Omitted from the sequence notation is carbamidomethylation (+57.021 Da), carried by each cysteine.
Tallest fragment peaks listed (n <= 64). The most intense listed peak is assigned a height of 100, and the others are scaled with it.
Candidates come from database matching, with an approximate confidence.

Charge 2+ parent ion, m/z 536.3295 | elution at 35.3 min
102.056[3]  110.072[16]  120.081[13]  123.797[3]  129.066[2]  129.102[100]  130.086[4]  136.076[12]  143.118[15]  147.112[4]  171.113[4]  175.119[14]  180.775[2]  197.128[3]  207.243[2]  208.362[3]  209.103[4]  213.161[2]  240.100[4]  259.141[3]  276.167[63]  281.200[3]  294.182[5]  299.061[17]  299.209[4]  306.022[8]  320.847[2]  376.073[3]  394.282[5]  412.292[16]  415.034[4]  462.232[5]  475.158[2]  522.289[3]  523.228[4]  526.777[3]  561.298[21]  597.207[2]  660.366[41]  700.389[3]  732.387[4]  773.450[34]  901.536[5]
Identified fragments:
a2 143.12
b2 171.11
y1 175.12
int LV 213.16
y2-NH3 259.14
y2 276.17
b3-H2O 281.20
b3 299.21
b4-H2O 394.28
b4 412.29
y4 462.23
y5 561.30
y6 660.37
y7 773.45
Assignment: GIKLVVADTR, probability 99%
Calculated monoisotopic mass: 1070.6448 Da; Bonds covered: 7 of 9; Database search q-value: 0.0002

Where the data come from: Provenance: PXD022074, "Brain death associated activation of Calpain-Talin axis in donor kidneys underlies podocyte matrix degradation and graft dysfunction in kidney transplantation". The sample was sourced from Homo sapiens. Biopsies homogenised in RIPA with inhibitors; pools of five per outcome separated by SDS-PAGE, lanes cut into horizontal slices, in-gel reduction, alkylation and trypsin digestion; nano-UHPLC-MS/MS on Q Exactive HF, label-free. Experimental condition: run type: fraction series; material: kidney cortex biopsy, pooled; fraction: gel slice 07. Digest: trypsin. Mass spectrometer used: Q Exactive HF.